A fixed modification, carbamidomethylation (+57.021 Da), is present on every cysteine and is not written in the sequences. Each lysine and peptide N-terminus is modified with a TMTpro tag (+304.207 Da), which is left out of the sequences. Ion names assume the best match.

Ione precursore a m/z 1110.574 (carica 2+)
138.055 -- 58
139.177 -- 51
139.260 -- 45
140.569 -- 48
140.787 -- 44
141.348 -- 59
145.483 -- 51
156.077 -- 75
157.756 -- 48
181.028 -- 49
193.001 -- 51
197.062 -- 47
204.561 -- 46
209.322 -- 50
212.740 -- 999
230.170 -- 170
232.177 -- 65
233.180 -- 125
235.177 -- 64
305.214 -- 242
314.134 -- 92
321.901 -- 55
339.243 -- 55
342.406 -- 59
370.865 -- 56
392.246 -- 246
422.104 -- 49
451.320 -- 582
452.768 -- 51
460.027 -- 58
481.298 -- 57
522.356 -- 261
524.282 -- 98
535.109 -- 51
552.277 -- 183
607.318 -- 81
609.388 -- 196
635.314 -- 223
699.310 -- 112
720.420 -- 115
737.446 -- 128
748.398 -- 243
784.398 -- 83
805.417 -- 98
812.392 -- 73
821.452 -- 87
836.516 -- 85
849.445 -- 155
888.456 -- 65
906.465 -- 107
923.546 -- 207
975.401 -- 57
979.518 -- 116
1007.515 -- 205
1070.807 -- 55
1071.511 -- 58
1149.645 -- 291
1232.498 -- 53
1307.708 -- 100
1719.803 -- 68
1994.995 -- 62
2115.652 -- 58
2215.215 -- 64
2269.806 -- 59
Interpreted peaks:
  451.320 y1
  522.356 y2
  609.388 y3
  737.446 y4
  836.516 y5
  923.546 y6
  1149.645 y8
  1307.708 y10
  392.246 b1
  552.277 b2
  699.310 b3
  812.392 b4
  1071.511 b7
  720.420 y4-NH3
  635.314 b3-CH4SO
  748.398 b4-CH4SO
  849.445 b5-CH4SO
  906.465 b6-CH4SO
  1007.515 b7-CH4SO
  524.282 a2
  784.398 a4
  314.134 int(PES)
  305.214 whole tag
Candidate peptides: {"SCM(+15.99)LTGTPESVQSAK": "secure"}
PTMs: oxidation on M3 | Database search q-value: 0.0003 | Protein match: Far upstream element-binding protein 1 (Fubp1, Q32PX7) | Location: 142-156 | Protein's organism: Rattus norvegicus | Residues the ladder does not order: G6-T7, P8-E9

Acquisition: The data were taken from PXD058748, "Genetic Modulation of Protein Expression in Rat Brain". Material from Rattus norvegicus was analysed. Recorded for this sample: material: whole brain. Proteins were cut into peptides with trypsin. The mass spectrometer used was Orbitrap Fusion, with HCD as the fragmentation method.